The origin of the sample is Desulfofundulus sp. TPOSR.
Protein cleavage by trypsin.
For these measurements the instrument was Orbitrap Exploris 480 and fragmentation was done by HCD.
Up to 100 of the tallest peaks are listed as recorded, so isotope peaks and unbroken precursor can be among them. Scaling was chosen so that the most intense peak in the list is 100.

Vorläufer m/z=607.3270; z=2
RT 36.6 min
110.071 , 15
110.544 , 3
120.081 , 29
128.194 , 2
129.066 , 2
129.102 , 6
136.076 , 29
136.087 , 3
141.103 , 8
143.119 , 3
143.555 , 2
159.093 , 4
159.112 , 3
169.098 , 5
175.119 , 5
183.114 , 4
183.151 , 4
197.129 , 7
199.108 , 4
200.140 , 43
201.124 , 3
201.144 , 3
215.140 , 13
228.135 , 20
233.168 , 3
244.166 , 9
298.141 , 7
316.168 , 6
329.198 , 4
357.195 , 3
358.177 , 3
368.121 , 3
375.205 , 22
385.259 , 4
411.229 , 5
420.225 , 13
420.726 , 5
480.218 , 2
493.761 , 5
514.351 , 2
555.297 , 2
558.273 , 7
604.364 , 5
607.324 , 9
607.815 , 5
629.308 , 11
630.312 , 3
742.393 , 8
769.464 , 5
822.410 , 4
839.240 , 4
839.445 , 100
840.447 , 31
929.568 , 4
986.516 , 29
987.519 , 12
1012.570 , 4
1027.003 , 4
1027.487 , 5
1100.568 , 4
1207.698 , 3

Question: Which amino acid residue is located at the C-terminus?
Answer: R (arginine).

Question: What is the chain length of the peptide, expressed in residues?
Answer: 10 amino acid residues.

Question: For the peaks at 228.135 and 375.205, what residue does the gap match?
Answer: Observed difference: 147.070. Matching residue: phenylalanine (F). Residue mass: 147.068.

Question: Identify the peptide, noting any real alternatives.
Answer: NLFPLAYGYR
Confidence: 0.99

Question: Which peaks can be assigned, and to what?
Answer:
mz,ion
175.119,y1
558.273,y4
629.308,y5
742.393,y6
839.445,y7
420.225,y7 2+
986.516,y8
493.761,y8 2+
228.135,b2
375.205,b3
357.195,b3-H2O
358.177,b3-NH3
200.140,a2
607.324,p 2+
120.081,imm F
136.076,imm Y
201.144,a2 isotope
420.726,y7 2+ isotope
630.312,y5 isotope
840.447,y7 isotope
987.519,y8 isotope